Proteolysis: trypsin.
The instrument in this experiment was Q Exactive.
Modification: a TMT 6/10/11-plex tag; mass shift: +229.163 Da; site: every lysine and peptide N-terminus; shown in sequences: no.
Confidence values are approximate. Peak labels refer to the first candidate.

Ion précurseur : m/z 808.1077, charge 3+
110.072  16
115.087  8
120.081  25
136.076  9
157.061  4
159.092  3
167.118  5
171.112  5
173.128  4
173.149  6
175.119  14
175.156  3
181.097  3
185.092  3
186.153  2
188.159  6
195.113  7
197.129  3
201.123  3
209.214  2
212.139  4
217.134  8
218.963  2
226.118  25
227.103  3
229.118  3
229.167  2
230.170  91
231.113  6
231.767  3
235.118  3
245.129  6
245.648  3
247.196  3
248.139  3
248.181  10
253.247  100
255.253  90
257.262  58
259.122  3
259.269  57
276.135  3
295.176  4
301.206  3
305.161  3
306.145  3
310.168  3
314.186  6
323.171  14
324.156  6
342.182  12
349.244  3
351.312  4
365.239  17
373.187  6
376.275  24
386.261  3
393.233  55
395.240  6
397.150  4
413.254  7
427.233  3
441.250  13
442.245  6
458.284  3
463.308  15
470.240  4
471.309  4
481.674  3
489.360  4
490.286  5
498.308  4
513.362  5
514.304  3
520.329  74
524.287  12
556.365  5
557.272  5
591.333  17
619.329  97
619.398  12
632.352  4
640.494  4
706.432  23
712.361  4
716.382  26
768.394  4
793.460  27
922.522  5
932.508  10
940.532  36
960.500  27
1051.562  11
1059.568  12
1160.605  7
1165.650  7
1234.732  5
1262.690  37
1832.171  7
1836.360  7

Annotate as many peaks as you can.
y1+ +K 376.275
y2+ +S 463.308
y3+ +G 520.329
y4+ +V 619.398
y5+ +S 706.432
y6+ +S 793.460
y7+ +F 940.532
y9+ +PQ 1165.650
y10+ +P 1262.690
b1+ +Y 393.233
b2+ +P 490.286
b3+ +E 619.329
b4+ +P 716.382
b6+ +PF 960.500
b7+ +V 1059.568
y7-H2O+ 922.522
y8-NH3+ 1051.562
a1+ 365.239
a3+ 591.333
a6+ 932.508
int. PP-CO 167.118
int. VT-CO 173.128
int. PP 195.113
int. VT 201.123
int. PF-CO 217.134
int. PQ 226.118
int. PE 227.103
int. PF 245.129
int. QF-CO 248.139
int. QF 276.135
int. PEP-H2O 306.145
int. PPQ 323.171
int. PEP 324.156
int. PPF 342.182
int. PQF 373.187
int. PPFV 441.250
int. PPQF 470.240
int. PPQFS 557.272
Imm-F 120.081
Imm-Y 136.076
cleaved tag 230.170

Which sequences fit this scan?
* YPEPPFVTPPQFSSVGSK, probability 0.99